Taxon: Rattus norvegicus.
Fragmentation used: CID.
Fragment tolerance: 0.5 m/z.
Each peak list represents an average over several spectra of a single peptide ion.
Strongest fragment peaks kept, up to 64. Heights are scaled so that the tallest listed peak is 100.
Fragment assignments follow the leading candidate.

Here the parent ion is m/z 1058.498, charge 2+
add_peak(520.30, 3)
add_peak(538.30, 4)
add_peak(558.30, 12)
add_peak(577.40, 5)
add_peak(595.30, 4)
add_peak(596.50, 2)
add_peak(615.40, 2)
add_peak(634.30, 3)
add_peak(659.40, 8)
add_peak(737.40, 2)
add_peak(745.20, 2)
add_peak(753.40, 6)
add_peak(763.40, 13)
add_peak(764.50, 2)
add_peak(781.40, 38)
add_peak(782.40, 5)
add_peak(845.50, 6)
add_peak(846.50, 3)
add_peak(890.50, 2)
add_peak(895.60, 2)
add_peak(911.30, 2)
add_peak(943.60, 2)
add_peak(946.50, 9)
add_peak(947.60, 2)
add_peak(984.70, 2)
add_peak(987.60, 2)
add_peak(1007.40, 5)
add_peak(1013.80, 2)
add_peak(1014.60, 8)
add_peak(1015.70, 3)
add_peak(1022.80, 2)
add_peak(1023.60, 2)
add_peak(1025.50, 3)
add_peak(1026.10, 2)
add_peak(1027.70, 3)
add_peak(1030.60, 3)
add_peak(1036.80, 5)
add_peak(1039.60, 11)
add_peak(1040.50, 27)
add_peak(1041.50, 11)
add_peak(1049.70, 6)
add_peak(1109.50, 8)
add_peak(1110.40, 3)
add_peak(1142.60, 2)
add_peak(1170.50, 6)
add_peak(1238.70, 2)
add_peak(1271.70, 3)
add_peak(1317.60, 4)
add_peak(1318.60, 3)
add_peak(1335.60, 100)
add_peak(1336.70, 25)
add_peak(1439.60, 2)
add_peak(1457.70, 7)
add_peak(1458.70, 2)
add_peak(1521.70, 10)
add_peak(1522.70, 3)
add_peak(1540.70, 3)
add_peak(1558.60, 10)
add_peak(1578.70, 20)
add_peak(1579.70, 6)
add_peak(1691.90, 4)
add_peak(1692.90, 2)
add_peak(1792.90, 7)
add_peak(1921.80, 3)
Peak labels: y5 558.30; y6 +T 659.40; y7 +W 845.50; y8 +T 946.50; y9 +Y 1109.50; y11 +PE 1335.60; y12 +W 1521.70; y13 +G 1578.70; y14 +L 1691.90; y15 +T 1792.90; y16 +E 1921.80; b5 538.30; b6 +G 595.30; b7 +W 781.40; b9 +PE 1007.40; b10 +Y 1170.50; b11 +T 1271.70; b12 +W 1457.70; b13 +T 1558.60; y11-H2O 1317.60; b5-H2O 520.30; b6-H2O 577.40; b7-H2O 763.40; b12-H2O 1439.60; b13-H2O 1540.70; a7 753.40; precursor-H2O²⁺ 1049.70; b7-H2O 13C 764.50; b7 13C 782.40; y8 13C 947.60; y9 13C 1110.40; y11 13C 1336.70; b12 13C 1458.70; y12 13C 1522.70; y13 13C 1579.70; y14 13C 1692.90
Best match: HGETLGWPEYTWTPNTAR, probability 0.99
PTMs: none
Molecular formula: C96H134N26O29
Theoretical neutral mass: 2114.9810 Da
Explained intensity: 76%
Species: Rattus norvegicus